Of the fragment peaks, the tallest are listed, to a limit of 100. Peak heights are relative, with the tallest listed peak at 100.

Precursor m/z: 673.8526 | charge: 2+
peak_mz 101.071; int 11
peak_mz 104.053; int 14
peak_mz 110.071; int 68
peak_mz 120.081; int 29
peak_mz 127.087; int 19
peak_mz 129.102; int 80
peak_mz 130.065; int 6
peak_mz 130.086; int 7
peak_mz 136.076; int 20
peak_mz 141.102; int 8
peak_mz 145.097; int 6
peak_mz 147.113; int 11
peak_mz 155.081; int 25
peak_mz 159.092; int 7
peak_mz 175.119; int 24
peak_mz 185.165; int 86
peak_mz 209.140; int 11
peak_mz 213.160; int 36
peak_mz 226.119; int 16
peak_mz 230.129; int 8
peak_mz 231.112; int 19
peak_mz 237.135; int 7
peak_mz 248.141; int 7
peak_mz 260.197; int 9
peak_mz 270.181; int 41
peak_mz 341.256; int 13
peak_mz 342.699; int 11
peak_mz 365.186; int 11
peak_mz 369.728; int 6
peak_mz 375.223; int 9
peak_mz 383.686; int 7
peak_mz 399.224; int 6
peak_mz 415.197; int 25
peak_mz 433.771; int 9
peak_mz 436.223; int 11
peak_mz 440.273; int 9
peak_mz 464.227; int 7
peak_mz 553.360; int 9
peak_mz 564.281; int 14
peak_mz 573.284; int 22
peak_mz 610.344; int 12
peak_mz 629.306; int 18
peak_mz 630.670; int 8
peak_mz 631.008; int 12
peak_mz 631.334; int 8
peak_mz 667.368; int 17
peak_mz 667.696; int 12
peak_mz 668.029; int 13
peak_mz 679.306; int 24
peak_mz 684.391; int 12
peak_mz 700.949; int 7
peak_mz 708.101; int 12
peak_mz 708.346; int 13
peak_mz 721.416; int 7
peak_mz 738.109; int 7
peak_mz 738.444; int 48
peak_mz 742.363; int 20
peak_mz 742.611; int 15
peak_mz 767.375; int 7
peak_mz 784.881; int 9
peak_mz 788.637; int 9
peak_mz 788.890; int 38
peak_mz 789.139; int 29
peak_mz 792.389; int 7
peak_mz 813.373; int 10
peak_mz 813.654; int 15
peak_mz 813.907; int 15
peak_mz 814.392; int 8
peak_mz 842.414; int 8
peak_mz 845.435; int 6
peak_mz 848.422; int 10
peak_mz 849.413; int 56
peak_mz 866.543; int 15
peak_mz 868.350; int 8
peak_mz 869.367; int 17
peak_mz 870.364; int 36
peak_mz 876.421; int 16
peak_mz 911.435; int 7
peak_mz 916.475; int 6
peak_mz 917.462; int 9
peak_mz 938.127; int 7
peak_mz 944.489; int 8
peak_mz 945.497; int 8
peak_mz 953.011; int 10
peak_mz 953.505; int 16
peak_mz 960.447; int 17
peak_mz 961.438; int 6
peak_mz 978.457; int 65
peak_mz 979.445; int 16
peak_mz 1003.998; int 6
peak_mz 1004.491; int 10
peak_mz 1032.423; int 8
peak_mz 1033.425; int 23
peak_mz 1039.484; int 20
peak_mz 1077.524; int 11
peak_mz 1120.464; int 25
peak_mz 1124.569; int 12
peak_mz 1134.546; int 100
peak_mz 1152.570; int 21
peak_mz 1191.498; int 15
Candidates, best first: {"VIGVEGIDQASMK": "99%"}
Modifications: none
Formula: C57H99N15O20S
Monoisotopic mass: 1345.6912 Da
Bonds covered: 10 of 12
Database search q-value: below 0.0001
Organism: Akkermansia muciniphila
Measured neutral mass: 1345.691 Da
Stretches of unproven order: V1-I2, S11-M12
Matched peaks:
- 101.071: immonium Q
- 104.053: immonium M
- 129.102: y1-H2O
- 130.086: y1-NH3
- 147.113: y1
- 185.165: a2
- 213.160: b2
- 270.181: b3
- 365.186: y3
- 399.224: IGVE internal
- 436.223: y4
- 564.281: y5
- 679.306: y6
- 792.389: y7
- 849.413: y8
- 960.447: y9-H2O
- 961.438: y9-NH3
- 978.457: y9
- 1077.524: y10
- 1134.546: y11

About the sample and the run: The biological material was derived from Akkermansia muciniphila ATCC BAA-835. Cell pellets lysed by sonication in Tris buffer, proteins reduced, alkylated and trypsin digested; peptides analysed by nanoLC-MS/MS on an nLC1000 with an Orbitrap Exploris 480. Sample conditions: strain: MucT (ATCC BAA-835); material: cells; medium: basal medium; treatment: vehicle control; time: 21 h. The digestion used trypsin. Instrument: Orbitrap Exploris 480 (fragmentation by HCD).